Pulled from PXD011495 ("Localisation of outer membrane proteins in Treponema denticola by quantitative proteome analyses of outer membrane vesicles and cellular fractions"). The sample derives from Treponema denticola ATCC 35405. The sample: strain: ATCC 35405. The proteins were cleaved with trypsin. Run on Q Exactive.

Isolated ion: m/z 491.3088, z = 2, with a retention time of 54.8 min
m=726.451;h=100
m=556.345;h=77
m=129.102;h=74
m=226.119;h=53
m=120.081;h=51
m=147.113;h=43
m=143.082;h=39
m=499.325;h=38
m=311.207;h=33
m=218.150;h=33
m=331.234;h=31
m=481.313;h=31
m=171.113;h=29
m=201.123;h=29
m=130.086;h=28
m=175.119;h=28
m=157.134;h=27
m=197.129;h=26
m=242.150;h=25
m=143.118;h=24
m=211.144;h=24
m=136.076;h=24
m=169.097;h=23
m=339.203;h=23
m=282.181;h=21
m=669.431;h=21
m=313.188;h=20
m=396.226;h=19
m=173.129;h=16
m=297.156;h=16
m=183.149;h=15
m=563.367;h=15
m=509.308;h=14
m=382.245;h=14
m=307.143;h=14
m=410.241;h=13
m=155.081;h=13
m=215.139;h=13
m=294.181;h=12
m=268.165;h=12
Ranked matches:
#1 AAIGLGPALAK 0.99
Modifications: none
Molecular formula: C45H80N12O12
Intensity explained: 58%
Residues whose order the peaks leave open: P7-A8
Interpreted peaks:
129.102: y1-H2O
130.086: y1-NH3
143.082: b2
147.113: y1
201.123: y2-NH3
218.150: y2
226.119: internal GPA
242.150: internal AIG
268.165: internal LGP
282.181: internal PAL
313.188: b4
331.234: y3
339.203: internal LGPA
499.325: y5
556.345: y6
669.431: y7
726.451: y8